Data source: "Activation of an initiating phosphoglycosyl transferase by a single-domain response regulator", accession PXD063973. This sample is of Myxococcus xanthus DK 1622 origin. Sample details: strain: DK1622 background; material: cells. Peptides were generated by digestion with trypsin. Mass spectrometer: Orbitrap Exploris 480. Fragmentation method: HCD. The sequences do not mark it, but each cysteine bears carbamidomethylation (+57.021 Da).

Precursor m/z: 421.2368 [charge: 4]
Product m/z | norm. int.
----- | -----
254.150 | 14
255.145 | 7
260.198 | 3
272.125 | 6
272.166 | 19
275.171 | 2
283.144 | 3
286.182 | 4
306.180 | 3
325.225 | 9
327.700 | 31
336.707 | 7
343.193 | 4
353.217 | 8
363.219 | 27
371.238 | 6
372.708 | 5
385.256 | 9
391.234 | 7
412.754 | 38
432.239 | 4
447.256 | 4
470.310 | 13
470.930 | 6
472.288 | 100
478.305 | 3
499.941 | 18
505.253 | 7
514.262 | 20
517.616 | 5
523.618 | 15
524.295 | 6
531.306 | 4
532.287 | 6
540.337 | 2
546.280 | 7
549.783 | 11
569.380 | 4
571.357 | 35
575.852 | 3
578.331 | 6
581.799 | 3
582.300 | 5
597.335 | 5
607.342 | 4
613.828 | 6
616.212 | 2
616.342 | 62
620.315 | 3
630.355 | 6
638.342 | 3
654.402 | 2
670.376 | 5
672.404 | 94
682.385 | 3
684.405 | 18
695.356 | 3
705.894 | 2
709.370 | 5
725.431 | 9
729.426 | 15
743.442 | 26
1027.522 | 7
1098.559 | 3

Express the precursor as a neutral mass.
That works out to 1680.918 Da: (m/z − 1.00728) × 4.

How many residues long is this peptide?
16 residues long.

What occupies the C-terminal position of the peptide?
Lysine, symbol K.

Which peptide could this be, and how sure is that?
#1 LASALKAPGEHEAFLK (prob. 99%)

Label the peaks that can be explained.
b3-H2O 254.15 | y2 260.20 | b4 343.19 | y6++ 372.71 | y12+++ 447.26 | y13+++ 470.93 | y4 478.31 | y14+++ 499.94 | y9-H2O++ 505.25 | y9++ 514.26 | y15+++ 523.62 | y10++ 549.78 | y5 607.34 | y11++ 613.83 | b13++ 638.34 | y12++ 670.38 | y13++ 705.89 | y9 1027.52 | y10 1098.56
Likely interfering peptide: VATVSLPR (2+, m/z 421.76): y3 385.26 | y4 472.29 | y5 571.36 | y6 672.40 | y7 743.44